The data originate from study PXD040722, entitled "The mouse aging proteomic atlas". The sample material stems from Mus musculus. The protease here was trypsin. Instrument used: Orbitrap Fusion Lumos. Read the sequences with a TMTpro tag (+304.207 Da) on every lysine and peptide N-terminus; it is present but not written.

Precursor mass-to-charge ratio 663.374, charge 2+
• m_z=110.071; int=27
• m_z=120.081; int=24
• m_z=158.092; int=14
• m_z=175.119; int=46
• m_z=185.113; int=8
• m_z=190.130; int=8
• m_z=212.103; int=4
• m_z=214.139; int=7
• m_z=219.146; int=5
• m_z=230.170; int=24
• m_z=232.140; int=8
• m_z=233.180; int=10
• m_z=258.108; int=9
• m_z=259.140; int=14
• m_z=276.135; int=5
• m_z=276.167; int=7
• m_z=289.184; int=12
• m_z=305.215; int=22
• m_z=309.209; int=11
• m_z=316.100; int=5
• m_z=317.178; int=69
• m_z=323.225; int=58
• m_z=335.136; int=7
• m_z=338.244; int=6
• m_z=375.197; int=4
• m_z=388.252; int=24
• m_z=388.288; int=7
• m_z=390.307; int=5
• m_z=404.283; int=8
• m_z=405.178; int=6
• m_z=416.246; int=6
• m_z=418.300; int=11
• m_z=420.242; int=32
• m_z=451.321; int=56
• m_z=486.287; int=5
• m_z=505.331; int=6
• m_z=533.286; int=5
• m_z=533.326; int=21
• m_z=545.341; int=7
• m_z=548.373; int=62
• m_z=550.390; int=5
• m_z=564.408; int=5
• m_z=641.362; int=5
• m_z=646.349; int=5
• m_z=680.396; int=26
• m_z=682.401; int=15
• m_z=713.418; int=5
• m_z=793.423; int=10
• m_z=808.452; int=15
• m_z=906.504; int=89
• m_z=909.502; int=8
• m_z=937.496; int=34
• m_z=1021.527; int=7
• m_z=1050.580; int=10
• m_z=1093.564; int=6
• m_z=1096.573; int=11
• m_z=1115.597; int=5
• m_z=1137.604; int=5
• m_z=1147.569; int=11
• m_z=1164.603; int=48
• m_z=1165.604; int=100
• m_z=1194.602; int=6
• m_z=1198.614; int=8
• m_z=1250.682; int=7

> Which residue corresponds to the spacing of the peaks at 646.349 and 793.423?
Observed 147.074, residue mass 147.068, matched to phenylalanine (F).

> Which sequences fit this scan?
DLFQELTR
Est. probability: 99%

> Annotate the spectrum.
120.081 → F immonium
158.092 → y1-NH3
175.119 → y1
259.140 → y2-NH3
276.167 → y2
305.215 → intact tag
405.178 → internal FQE
420.242 → b1
505.331 → a2
533.326 → b2
646.349 → y5
680.396 → b3
793.423 → y6
808.452 → b4
906.504 → y7
909.502 → a5
937.496 → b5
1050.580 → b6

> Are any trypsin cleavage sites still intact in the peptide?
No, none.

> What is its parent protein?
G protein-coupled receptor kinase 6 (Grk6, O70293), residues 140 to 147.

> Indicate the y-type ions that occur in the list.
y1, y2, y5, y6 and y7.